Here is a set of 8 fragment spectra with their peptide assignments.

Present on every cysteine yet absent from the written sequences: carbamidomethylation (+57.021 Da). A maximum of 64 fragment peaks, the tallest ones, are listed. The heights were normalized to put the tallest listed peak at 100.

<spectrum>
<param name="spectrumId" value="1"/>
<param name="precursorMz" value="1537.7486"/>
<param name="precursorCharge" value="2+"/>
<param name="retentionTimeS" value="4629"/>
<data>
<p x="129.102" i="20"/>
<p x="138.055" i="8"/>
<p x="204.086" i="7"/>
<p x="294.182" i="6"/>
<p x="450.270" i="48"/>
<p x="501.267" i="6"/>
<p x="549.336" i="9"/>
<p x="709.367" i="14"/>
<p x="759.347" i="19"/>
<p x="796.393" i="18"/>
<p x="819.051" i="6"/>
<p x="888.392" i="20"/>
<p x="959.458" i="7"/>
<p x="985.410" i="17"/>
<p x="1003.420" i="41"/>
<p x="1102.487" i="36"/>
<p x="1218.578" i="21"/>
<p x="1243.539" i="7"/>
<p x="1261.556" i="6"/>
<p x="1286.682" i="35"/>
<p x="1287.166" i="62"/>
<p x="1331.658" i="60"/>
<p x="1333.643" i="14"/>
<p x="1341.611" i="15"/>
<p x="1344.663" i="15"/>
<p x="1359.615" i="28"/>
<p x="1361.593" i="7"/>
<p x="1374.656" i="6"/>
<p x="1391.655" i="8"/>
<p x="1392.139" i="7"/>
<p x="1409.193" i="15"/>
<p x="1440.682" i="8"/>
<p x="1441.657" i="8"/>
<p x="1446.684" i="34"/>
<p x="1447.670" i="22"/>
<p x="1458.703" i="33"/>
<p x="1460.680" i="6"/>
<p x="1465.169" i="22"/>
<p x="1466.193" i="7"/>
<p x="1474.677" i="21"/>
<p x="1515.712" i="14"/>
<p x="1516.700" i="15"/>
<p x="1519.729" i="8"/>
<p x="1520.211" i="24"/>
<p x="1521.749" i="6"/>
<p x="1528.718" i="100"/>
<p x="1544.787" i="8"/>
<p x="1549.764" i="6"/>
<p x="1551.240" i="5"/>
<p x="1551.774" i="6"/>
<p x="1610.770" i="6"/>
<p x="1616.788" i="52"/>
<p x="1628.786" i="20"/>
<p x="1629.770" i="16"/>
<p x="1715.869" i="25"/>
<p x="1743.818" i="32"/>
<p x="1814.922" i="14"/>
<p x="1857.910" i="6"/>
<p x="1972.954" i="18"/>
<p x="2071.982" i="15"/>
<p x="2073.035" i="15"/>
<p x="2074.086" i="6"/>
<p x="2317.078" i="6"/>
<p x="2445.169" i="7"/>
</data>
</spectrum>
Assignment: EEEDKKEDVGTVVGIDLGTTYSCVGVFK, 99%
Monoisotopic mass: 3073.4802 Da | Intensity explained: 66% | Residues whose order the peaks leave open: E1-D4, G10-T11, G18-T20, F27-K28
Assignments: [(129.102, "y(1)-H2O"), (294.182, "y(2)"), (450.270, "y(4)"), (501.267, "EDKK internal"), (549.336, "y(5)"), (709.367, "y(6)"), (759.347, "b(6)"), (796.393, "y(7)"), (888.392, "b(7)"), (959.458, "y(8)"), (985.410, "b(8)-H2O"), (1003.420, "b(8)"), (1102.487, "b(9)"), (1218.578, "y(11)"), (1243.539, "b(11)-NH3"), (1286.682, "y(24) 2+"), (1331.658, "y(12)"), (1341.611, "b(25) 2+"), (1359.615, "b(12)"), (1440.682, "b(13)-H2O"), (1441.657, "b(13)-NH3"), (1446.684, "y(13)"), (1458.703, "b(13)"), (1515.712, "b(14)"), (1528.718, "parent-H2O 2+"), (1610.770, "b(15)-H2O"), (1616.788, "y(15)"), (1628.786, "b(15)"), (1715.869, "y(16)"), (1743.818, "b(16)"), (1814.922, "y(17)")]

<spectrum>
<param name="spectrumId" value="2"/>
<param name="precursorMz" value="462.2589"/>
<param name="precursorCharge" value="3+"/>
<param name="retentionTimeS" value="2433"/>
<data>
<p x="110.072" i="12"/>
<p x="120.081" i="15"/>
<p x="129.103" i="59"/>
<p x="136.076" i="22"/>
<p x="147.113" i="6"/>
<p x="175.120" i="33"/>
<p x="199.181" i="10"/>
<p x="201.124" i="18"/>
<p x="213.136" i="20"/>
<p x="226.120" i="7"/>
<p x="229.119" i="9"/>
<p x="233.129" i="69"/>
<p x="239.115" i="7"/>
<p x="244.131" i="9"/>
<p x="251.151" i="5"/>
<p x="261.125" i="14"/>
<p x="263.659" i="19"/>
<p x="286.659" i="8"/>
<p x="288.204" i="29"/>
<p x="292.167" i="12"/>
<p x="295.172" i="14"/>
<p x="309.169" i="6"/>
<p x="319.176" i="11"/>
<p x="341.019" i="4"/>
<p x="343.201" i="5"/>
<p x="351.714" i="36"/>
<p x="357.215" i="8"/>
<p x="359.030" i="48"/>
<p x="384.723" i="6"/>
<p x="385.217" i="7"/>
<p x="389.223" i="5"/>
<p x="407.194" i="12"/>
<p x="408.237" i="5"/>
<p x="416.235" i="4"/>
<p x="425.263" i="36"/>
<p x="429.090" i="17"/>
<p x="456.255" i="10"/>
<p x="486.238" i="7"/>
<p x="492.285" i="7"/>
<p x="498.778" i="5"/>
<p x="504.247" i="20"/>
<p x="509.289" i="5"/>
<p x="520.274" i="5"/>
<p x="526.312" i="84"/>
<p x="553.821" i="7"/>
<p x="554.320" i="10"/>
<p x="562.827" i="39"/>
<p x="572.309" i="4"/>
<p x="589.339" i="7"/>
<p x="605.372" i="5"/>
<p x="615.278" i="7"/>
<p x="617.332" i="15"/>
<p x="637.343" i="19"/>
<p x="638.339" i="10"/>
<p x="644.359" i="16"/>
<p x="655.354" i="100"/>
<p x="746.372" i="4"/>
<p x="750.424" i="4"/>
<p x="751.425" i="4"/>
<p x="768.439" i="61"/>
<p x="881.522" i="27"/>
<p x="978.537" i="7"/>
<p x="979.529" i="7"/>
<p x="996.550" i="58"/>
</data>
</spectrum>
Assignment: PYKDILETHLR, 99%
Monoisotopic mass: 1383.7510 Da | Intensity explained: 74% | Residues whose order the peaks leave open: none
Assignments: [(110.072, "imm H"), (136.076, "imm Y"), (175.120, "y(1)"), (201.124, "DI-CO internal"), (213.136, "y(3) 2+"), (229.119, "DI internal"), (233.129, "a(2)"), (239.115, "TH internal"), (244.131, "KD internal"), (251.151, "HL internal"), (261.125, "b(2)"), (263.659, "y(4) 2+"), (288.204, "y(2)"), (292.167, "YK internal"), (309.169, "b(5) 2+"), (319.176, "y(5)-H2O 2+"), (357.215, "KDI internal"), (384.723, "y(6) 2+"), (389.223, "b(3)"), (407.194, "YKD internal"), (408.237, "y(3)-NH3"), (425.263, "y(3)"), (456.255, "parent-H2O 3+"), (486.238, "b(4)-H2O"), (498.778, "y(8) 2+"), (504.247, "b(4)"), (509.289, "y(4)-NH3"), (526.312, "y(4)"), (553.821, "y(9)-H2O 2+"), (562.827, "y(9) 2+"), (589.339, "a(5)"), (617.332, "b(5)"), (637.343, "y(5)-H2O"), (644.359, "y(10) 2+"), (655.354, "y(5)"), (750.424, "y(6)-H2O"), (768.439, "y(6)"), (881.522, "y(7)"), (978.537, "y(8)-H2O"), (979.529, "y(8)-NH3"), (996.550, "y(8)")]

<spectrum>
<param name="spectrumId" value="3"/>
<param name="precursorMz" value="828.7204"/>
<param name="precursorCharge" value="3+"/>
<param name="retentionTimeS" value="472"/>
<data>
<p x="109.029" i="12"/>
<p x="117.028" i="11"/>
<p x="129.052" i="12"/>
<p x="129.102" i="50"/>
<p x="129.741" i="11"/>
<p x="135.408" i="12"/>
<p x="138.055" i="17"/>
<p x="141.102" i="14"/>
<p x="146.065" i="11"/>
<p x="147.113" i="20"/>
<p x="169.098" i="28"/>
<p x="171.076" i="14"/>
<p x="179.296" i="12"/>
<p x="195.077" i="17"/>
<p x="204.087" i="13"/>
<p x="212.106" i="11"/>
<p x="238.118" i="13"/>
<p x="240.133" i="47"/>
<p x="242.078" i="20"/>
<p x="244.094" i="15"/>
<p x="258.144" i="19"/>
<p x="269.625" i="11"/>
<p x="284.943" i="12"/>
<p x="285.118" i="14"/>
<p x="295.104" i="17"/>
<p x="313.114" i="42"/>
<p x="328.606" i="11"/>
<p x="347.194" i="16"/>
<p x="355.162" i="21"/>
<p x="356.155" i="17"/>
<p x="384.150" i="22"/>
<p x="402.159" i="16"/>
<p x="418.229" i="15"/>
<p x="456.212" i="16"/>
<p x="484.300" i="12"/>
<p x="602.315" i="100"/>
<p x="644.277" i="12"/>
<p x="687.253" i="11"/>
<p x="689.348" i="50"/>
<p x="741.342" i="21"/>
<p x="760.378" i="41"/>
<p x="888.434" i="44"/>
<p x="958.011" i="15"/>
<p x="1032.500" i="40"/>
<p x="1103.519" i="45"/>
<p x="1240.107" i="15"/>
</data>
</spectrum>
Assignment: AN[Deamidated]GSAPAADKEEPAAAGSGAASPSAAEK, 90%
Monoisotopic mass: 2483.1412 Da | Intensity explained: 65% | Residues whose order the peaks leave open: A1-G3, S4-A5, P6-A15, G17-S18, G19-A20, P23-S24, A26-E27
Assignments: [(129.102, "y(1)-H2O"), (141.102, "AP-CO internal"), (147.113, "y(1)"), (169.098, "AP internal"), (240.133, "APA internal"), (244.094, "b(3)"), (258.144, "y(2)-H2O"), (313.114, "b(4)-H2O"), (347.194, "y(3)"), (355.162, "PAAD internal"), (384.150, "b(5)-H2O"), (402.159, "b(5)"), (418.229, "y(4)"), (456.212, "PSAAE internal"), (602.315, "y(6)"), (689.348, "y(7)"), (760.378, "y(8)"), (888.434, "y(10)"), (1032.500, "y(12)"), (1103.519, "y(13)")]

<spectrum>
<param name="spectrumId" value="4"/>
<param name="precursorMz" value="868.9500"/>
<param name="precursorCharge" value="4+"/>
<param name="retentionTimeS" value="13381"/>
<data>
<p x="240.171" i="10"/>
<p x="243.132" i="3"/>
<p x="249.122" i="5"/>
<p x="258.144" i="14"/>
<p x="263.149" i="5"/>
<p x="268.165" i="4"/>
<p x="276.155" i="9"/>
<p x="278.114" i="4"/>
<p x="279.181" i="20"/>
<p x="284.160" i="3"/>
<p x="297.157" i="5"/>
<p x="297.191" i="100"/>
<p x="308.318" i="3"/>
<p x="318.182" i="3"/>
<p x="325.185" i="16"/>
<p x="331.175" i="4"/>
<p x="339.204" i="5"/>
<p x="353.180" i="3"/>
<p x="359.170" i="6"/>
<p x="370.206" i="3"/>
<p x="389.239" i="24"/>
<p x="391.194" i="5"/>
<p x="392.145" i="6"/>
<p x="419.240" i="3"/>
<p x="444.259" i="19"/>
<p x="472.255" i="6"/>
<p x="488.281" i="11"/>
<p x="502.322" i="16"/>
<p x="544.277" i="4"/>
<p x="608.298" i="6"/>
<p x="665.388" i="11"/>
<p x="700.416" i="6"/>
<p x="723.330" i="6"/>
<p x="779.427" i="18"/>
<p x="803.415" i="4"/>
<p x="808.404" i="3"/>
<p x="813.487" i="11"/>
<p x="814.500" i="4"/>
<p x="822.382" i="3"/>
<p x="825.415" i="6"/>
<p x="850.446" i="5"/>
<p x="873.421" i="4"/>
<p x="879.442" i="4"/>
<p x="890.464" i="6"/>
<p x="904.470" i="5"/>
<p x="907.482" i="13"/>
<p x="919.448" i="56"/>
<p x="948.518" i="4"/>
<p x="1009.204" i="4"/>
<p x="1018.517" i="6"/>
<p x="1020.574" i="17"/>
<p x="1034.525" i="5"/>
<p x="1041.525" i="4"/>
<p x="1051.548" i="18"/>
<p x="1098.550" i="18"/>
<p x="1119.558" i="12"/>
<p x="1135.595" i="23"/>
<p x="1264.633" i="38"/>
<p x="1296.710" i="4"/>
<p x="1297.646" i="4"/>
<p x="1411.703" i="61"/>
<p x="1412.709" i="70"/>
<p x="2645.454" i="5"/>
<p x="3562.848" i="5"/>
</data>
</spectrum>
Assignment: [Carbamyl]-FFHAKDGIFRRYRGPGIFEDLQNYILEK, 90%
Monoisotopic mass: 3471.7840 Da | Intensity explained: 45% | Residues whose order the peaks leave open: F1-I17, E27-K28
Assignments: [(258.144, "y(2)-H2O"), (268.165, "PGI internal"), (276.155, "y(2)"), (318.182, "GIF internal"), (325.185, "GPGI internal"), (389.239, "y(3)"), (391.194, "NYI internal"), (392.145, "FED internal"), (502.322, "y(4)"), (544.277, "PGIFE internal"), (665.388, "y(5)"), (779.427, "y(6)"), (890.464, "y(7)-NH3"), (907.482, "y(7)"), (1020.574, "y(8)"), (1135.595, "y(9)"), (1264.633, "y(10)"), (1411.703, "y(11)"), (1412.709, "y(11) isotope")]

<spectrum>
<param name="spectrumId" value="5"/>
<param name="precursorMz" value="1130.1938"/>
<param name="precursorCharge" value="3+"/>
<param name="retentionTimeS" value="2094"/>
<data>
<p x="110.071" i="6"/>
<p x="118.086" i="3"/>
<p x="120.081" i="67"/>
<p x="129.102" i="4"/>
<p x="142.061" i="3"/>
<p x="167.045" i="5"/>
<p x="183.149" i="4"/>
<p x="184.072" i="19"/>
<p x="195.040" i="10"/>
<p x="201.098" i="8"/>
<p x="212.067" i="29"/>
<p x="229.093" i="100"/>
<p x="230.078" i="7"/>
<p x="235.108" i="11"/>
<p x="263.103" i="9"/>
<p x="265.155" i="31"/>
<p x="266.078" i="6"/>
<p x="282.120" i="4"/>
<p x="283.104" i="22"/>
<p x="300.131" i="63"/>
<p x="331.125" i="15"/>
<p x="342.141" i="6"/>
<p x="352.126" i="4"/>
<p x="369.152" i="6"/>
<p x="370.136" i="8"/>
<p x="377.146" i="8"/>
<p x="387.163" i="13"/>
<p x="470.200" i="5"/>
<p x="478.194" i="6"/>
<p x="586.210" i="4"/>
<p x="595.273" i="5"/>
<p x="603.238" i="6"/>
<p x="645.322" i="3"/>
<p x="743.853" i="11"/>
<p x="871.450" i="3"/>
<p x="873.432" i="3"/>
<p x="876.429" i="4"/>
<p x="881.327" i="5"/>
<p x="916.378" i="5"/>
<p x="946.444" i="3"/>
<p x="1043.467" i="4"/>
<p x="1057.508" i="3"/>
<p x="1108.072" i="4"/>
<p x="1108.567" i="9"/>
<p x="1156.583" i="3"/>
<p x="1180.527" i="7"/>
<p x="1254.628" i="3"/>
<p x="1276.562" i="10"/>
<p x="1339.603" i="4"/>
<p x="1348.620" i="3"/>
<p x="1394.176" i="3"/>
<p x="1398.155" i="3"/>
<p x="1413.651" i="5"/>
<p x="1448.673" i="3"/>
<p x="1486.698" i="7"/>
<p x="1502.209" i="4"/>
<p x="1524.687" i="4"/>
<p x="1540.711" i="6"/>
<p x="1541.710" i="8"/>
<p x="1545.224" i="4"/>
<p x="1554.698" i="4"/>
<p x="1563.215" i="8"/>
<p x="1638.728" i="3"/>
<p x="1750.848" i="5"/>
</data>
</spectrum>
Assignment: NNASTDYDLSDKSINPLGGFVHYGEVTNDFV, 90%
Monoisotopic mass: 3387.5531 Da | Intensity explained: 75% | Residues whose order the peaks leave open: T5-D6, Y7-D8, L9-I14, P16-L17, G18-V21, Y23-V26, T27-D29
Assignments: [(110.071, "imm H"), (118.086, "y(1)"), (120.081, "imm F"), (201.098, "a(2)"), (212.067, "b(2)-NH3"), (229.093, "b(2)"), (230.078, "ND internal"), (235.108, "DF-CO internal"), (263.103, "DF internal"), (265.155, "y(2)"), (282.120, "b(3)-H2O"), (283.104, "b(3)-NH3"), (300.131, "b(3)"), (331.125, "TND internal"), (369.152, "b(4)-H2O"), (370.136, "b(4)-NH3"), (377.146, "NDF internal"), (387.163, "b(4)"), (470.200, "b(5)-H2O"), (478.194, "TNDF internal"), (586.210, "b(6)-NH3"), (595.273, "y(5)"), (603.238, "b(6)"), (881.327, "b(8)"), (1043.467, "y(9)"), (1180.527, "y(10)"), (1254.628, "y(23) 2+"), (1339.603, "b(25)-NH3 2+"), (1524.687, "b(14)"), (1540.711, "y(14)"), (1541.710, "y(14) isotope"), (1545.224, "y(28) 2+"), (1638.728, "b(15)"), (1750.848, "y(16)")]

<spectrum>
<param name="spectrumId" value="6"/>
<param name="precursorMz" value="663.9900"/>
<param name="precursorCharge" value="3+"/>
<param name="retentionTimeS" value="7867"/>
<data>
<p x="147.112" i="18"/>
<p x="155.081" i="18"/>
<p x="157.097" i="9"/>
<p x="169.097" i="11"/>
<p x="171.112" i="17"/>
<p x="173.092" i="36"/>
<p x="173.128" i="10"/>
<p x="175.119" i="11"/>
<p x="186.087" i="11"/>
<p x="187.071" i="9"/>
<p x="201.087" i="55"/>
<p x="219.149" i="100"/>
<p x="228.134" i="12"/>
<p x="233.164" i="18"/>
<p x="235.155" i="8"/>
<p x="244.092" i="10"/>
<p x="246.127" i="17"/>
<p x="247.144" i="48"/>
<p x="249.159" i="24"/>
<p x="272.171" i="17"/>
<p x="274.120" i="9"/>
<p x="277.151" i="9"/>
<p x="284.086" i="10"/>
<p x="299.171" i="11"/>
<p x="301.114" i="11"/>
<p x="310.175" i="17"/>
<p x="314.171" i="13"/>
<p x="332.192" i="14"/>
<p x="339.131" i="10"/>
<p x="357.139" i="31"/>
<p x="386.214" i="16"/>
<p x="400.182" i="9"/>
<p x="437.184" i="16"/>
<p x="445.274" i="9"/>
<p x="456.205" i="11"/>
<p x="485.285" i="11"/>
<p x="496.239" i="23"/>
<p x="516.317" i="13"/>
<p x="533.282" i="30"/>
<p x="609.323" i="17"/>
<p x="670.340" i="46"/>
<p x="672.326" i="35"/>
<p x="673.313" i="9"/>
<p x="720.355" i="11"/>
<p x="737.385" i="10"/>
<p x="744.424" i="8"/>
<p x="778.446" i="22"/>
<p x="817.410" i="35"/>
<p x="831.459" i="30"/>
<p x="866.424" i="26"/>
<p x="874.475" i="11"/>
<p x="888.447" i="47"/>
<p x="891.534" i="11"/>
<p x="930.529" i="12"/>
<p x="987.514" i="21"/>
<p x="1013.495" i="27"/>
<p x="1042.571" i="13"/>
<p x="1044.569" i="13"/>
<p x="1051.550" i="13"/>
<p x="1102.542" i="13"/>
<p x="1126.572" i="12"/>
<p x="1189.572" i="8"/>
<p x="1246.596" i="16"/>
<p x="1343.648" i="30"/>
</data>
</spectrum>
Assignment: FVVGQDPGSDVAFHFNPR at M+1, 85%; alternatively anything else, 15%
Monoisotopic mass: 1987.9541 Da | Intensity explained: 44% | Residues whose order the peaks leave open: F1-V2, V3-D6
Assignments: [(175.119, "y(1)"), (219.149, "a(2)"), (247.144, "b(2)"), (272.171, "y(2)"), (301.114, "GQD internal"), (357.139, "DPGS internal"), (386.214, "y(3)"), (400.182, "VGQD internal"), (456.205, "PGSDV internal"), (533.282, "y(4)"), (670.340, "y(5)"), (672.326, "y(12) 2+"), (817.410, "y(6)"), (888.447, "y(7)"), (987.514, "y(8)"), (1102.542, "y(9)"), (1189.572, "y(10)"), (1246.596, "y(11)"), (1343.648, "y(12)")]

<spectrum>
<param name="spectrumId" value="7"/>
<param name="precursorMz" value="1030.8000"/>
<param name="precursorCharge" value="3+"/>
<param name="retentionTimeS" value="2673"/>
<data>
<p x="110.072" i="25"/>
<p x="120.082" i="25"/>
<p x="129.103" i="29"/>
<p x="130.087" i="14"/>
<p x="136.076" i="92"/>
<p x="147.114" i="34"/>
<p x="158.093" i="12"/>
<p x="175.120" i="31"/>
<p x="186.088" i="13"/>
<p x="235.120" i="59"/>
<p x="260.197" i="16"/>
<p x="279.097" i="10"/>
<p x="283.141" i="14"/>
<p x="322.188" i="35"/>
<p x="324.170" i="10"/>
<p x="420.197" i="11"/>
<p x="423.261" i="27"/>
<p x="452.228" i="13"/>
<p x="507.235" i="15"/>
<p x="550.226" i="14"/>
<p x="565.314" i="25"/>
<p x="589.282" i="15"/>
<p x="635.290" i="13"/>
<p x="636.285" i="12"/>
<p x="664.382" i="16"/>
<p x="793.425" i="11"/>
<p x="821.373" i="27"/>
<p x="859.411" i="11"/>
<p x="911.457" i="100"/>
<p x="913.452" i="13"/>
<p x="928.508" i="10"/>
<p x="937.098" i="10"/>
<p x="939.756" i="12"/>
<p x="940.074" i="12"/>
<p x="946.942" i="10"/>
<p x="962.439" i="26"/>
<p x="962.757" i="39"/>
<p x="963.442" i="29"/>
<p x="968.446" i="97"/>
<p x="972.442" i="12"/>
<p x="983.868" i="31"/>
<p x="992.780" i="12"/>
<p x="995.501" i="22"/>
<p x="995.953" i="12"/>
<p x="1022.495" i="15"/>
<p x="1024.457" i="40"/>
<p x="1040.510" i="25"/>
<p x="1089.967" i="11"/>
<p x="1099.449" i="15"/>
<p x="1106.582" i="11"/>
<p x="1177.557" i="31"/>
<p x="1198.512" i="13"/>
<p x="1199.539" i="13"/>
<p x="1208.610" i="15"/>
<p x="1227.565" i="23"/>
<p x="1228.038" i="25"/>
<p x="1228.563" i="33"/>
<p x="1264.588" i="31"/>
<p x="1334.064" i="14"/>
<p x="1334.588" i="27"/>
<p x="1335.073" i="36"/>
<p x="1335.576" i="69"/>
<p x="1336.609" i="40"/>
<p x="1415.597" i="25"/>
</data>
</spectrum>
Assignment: [Acetyl]-QSHSRGEYNVYSTFQSHEPEFDYLK, 90%
Monoisotopic mass: 3089.3791 Da | Intensity explained: 32% | Residues whose order the peaks leave open: Q1-Q15, P19-D22
Assignments: [(110.072, "imm H"), (120.082, "imm F"), (129.103, "y(1)-H2O"), (130.087, "y(1)-NH3"), (136.076, "imm Y"), (147.114, "y(1)"), (260.197, "y(2)"), (423.261, "y(3)"), (589.282, "y(9) 2+"), (911.457, "y(7)"), (1022.495, "y(8)-H2O"), (1040.510, "y(8)"), (1177.557, "y(9)"), (1264.588, "y(10)"), (1334.588, "b(22) 2+")]

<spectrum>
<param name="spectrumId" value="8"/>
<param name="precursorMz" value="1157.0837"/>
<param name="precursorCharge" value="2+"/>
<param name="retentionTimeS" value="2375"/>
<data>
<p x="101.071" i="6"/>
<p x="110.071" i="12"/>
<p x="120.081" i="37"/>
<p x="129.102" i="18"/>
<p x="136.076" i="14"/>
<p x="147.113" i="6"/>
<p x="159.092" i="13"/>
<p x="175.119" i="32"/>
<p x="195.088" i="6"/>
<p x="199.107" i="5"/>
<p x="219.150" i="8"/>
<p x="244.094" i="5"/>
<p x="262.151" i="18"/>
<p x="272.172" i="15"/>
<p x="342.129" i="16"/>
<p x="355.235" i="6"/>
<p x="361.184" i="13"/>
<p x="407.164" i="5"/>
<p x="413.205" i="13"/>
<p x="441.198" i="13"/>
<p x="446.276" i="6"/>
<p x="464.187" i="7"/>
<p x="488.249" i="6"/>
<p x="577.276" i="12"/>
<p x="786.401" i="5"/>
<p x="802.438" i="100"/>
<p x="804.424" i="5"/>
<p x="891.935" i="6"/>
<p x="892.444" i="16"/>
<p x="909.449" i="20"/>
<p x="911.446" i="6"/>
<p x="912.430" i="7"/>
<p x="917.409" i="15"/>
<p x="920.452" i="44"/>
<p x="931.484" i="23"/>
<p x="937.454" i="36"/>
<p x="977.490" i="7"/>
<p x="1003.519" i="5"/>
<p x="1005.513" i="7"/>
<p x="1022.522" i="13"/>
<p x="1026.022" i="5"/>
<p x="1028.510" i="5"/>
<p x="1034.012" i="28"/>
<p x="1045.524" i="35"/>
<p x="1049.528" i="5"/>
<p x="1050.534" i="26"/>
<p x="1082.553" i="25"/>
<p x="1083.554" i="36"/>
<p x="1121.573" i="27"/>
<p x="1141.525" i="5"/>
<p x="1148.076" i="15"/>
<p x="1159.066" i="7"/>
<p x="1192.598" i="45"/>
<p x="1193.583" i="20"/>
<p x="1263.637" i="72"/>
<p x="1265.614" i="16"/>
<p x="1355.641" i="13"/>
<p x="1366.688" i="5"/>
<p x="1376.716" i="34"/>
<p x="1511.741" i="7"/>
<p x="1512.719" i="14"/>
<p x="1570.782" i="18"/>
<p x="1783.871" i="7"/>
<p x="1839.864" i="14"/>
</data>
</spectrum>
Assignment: FVGGIGPDGHIAFNEPGSSLVSR, 99%
Monoisotopic mass: 2312.1549 Da | Intensity explained: 65% | Residues whose order the peaks leave open: I5-G6, P7-D8, G9-H10, P16-S19, L20-V21
Assignments: [(110.071, "imm H"), (120.081, "imm F"), (175.119, "y(1)"), (195.088, "GH internal"), (219.150, "a(2)"), (244.094, "NE internal"), (262.151, "y(2)"), (361.184, "b(4)"), (802.438, "y(8)"), (891.935, "y(17) 2+"), (911.446, "b(19)-H2O 2+"), (920.452, "b(19) 2+"), (931.484, "y(9)"), (937.454, "b(10)"), (1005.513, "y(20) 2+"), (1028.510, "y(10)-NH3"), (1034.012, "y(21) 2+"), (1045.524, "y(10)"), (1050.534, "b(11)"), (1083.554, "y(22) 2+"), (1121.573, "b(12)"), (1148.076, "parent-H2O 2+"), (1192.598, "y(11)"), (1263.637, "y(12)"), (1376.716, "y(13)"), (1511.741, "b(15)"), (1570.782, "y(15)"), (1839.864, "b(19)")]

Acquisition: The biological source of the sample is Homo sapiens. The fragmentation method was HCD.